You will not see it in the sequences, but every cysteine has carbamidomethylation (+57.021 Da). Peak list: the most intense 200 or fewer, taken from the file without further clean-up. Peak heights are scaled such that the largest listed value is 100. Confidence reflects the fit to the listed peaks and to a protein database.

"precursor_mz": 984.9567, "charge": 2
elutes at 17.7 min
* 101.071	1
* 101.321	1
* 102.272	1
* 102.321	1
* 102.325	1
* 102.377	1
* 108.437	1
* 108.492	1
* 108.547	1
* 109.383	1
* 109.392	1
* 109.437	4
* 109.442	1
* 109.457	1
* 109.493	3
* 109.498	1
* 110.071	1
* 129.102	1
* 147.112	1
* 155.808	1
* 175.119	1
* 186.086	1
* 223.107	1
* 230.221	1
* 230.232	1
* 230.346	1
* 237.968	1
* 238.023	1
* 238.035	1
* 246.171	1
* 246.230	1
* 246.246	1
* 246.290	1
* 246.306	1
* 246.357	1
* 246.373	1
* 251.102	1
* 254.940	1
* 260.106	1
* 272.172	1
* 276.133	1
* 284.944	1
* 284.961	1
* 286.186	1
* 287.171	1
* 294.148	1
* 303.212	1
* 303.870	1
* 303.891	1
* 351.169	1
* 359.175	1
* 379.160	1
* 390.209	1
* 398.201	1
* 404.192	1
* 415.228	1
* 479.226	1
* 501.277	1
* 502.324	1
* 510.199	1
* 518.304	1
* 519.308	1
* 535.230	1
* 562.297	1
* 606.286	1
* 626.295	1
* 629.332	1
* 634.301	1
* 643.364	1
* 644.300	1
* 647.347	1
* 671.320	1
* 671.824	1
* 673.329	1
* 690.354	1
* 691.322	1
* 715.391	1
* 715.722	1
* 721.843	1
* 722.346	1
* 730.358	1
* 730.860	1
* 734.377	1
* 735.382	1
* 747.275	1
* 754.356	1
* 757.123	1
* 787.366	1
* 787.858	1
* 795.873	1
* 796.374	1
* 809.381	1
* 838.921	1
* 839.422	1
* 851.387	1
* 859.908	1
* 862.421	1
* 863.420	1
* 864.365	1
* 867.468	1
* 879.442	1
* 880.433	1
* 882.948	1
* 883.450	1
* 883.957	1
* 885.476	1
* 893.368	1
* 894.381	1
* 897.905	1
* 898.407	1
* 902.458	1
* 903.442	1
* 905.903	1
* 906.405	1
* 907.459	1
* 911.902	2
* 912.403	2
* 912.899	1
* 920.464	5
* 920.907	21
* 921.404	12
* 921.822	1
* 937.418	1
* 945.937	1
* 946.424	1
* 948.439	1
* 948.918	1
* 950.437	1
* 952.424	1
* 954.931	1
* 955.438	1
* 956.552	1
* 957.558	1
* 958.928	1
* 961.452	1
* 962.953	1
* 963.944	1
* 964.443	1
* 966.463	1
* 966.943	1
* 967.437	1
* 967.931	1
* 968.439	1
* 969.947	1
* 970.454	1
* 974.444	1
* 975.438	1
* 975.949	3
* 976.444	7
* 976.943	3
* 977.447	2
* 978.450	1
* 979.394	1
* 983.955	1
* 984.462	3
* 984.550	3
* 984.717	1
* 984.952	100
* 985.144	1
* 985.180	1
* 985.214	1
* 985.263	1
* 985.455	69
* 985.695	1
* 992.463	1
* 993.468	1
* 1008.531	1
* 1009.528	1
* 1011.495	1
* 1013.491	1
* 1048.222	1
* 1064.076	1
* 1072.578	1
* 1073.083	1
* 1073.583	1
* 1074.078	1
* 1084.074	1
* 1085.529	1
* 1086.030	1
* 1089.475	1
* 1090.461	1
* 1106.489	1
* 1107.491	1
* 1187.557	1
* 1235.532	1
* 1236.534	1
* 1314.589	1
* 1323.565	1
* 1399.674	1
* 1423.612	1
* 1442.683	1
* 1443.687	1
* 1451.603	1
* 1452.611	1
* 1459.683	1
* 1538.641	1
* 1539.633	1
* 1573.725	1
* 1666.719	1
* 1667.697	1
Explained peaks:
ion	m/z
immonium Q	101.071
y1-H2O	129.102
y1	147.112
a2	223.107
b2	251.102
y2-NH3	286.186
y2	303.212
a3	351.169
b3	379.160
y4-NH3	501.277
b4	510.199
y4	518.304
y4 M+1	519.308
y5-H2O	629.332
y5	647.347
y12-NH3^2	721.843
y12-NH3^2 M+1	722.346
y12^2	730.358
y12^2 M+1	730.860
y6	734.377
y6 M+1	735.382
y13-NH3^2	787.366
y13^2	795.873
y13^2 M+1	796.374
y14-NH3^2	851.387
y14^2	859.908
b7	862.421
y7	863.420
b15^2	911.902
b15^2 M+1	912.403
b15^2 M+2	912.899
y8-H2O	974.444
p-H2O^2	975.949
p-NH3^2	976.444
p-NH3^2 M+1	976.943
p-NH3^2 M+2	977.447
p^2	984.952
y8	992.463
y8 M+1	993.468
y9-NH3	1090.461
b9	1106.489
y9	1107.491
b10	1235.532
b10 M+1	1236.534
a12	1423.612
y12-NH3	1442.683
y12-NH3 M+1	1443.687
b12	1451.603
b12 M+1	1452.611
b13	1538.641
b13 M+1	1539.633
y13-NH3	1573.725
Proposed peptide: SYQMPVRDEESESQRK (confidence 99%)
Modified residues: none | Molecular formula: C80H129N25O31S | Error: -0.9 ppm | Matched intensity: 48% | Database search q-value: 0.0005 | Protein: Protein phosphatase 1 regulatory subunit 12C (PPP1R12C, Q9BZL4) | Location: 532-547 | Protein's organism: Homo sapiens | Order not fixed by the main ion series: S1-Y2, P5-R7

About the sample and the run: Taxonomy: Homo sapiens. Sample details: material: right atrium biopsy; clinical group: mitral valve regurgitation; fraction: 3. The proteins were cleaved with trypsin. Peptides were fragmented with HCD and the spectra were recorded on Q Exactive.